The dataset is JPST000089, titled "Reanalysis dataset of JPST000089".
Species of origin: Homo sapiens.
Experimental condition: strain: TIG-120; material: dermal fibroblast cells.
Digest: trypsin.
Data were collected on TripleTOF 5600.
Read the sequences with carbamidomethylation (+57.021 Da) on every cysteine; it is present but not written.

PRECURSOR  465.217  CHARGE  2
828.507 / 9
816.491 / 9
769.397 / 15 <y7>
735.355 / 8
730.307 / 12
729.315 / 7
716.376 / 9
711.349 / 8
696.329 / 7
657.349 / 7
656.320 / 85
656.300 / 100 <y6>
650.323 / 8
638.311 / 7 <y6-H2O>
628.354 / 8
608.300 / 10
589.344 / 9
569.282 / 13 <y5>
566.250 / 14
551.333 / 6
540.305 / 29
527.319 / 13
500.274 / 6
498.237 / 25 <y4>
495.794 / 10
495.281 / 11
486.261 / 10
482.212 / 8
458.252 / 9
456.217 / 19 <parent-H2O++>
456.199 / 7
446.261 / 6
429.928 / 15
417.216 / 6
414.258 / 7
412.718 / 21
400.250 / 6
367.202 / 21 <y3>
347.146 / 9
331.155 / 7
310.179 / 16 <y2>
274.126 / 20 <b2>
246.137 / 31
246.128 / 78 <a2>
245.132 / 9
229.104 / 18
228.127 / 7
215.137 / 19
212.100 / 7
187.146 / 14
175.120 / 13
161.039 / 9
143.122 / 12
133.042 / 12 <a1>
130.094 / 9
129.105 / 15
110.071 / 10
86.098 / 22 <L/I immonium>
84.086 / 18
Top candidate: CISAMGYK 99%
PTMs: only the fixed ones
Matched intensity: 37%
Bond coverage: 6 of 7
Protein match: Leupaxin (LPXN, O60711)
Residues: 340-347
Organism: Homo sapiens
Precursor neutral mass: 928.419 Da
Order not fixed by the main ion series: Y7-K8